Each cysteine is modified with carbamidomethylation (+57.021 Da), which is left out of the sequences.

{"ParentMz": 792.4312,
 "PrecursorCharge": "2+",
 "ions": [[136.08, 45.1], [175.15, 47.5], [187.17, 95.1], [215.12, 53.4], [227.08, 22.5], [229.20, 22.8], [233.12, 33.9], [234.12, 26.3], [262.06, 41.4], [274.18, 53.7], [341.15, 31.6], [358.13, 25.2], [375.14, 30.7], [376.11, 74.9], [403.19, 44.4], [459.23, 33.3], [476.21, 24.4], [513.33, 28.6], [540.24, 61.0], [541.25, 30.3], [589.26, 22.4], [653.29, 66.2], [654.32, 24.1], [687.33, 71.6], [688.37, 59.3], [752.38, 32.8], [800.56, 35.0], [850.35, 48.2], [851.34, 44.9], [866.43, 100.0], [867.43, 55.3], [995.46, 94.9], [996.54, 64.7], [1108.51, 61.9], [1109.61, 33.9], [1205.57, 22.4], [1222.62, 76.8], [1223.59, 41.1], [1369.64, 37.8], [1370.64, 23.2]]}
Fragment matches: {"175.15": "y1", "187.17": "a2", "215.12": "b2", "274.18": "y2", "403.19": "y3", "459.23": "b4-NH3", "476.21": "b4", "540.24": "y4", "589.26": "b5", "653.29": "y5", "654.32": "y5 isotope", "752.38": "y6", "866.43": "y7", "867.43": "y7 isotope", "995.46": "y8", "996.54": "y8 isotope", "1108.51": "y9", "1109.61": "y9 isotope", "1205.57": "y10-NH3", "1222.62": "y10", "1223.59": "y10 isotope", "1369.64": "y11", "1370.64": "y11 isotope"}
Peptide candidates:
1. TLFNLENVLHEVR | near certain
Modifications: none; Source protein: 4-hydroxy-3-methylbut-2-en-1-yl diphosphate synthase (ferredoxin) (ispG, Q10W70); Location: 321-333; Species: Trichodesmium erythraeum; Order taken from the database: T1-L2

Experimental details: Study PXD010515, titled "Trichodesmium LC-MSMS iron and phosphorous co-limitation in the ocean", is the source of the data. Organism: Trichodesmium erythraeum IMS101. Conditions of this sample: strain: IMS101. Cleavage enzyme: trypsin. Data were collected on Orbitrap Fusion. MS2 resolution: low (0.5 m/z tolerance).